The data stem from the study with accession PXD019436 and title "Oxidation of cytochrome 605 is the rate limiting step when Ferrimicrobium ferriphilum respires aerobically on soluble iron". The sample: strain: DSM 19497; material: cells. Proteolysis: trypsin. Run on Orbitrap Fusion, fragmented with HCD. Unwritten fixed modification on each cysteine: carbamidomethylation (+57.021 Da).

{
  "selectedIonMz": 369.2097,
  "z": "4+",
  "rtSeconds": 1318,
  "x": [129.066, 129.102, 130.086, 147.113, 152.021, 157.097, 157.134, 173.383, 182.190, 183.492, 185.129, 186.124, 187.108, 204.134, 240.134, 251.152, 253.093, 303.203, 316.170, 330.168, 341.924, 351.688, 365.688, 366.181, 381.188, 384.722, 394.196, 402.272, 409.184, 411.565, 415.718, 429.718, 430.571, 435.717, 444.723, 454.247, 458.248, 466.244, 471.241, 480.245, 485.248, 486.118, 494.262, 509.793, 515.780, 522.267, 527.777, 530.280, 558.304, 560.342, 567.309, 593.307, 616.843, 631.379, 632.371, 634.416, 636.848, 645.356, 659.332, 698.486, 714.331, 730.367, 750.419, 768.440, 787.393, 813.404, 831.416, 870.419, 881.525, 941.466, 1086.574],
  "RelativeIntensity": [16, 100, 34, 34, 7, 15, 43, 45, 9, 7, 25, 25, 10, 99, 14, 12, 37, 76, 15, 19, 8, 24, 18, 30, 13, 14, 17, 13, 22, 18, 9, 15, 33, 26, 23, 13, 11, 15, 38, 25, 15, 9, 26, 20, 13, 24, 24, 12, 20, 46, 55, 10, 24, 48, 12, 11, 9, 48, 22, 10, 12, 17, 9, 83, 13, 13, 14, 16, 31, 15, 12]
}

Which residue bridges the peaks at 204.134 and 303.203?
With a residue mass of 99.068, valine (V) matches the gap of 99.069.

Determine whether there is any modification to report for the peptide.
The answer is no.

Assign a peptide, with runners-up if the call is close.
- LAGVDHIHAGTVVGK (confidence 99%)

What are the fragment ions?
147.113 = y1 | 204.134 = y2 | 303.203 = y3 | 402.272 = y4 | 560.342 = y6 | 631.379 = y7 | 768.440 = y8 | 384.722 = y8(2+) | 881.525 = y9 | 509.793 = y10(2+) | 567.309 = y11(2+) | 616.843 = y12(2+) | 411.565 = y12(3+) | 645.356 = y13(2+) | 430.571 = y13(3+) | 454.247 = y14(3+) | 185.129 = b2 | 593.307 = b6 | 129.102 = y1-18 | 130.086 = y1-17 | 186.124 = y2-18 | 187.108 = y2-17 | 558.304 = y11-18(2+) | 527.777 = b11-18(2+) | 157.134 = a2 | 129.066 = int AG | 157.097 = int GV | 251.152 = int HI | 253.093 = int DH | 409.184 = int GVDH

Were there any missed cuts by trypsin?
It has none.

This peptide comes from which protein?
Ribulose bisphosphate carboxylase large chain (cbbL, A0A0D8FYF3), residues 317 to 331.

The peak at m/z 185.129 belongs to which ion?
Peak at m/z 185.129, assigned b2: the first 2 residues (LA), charge 1+.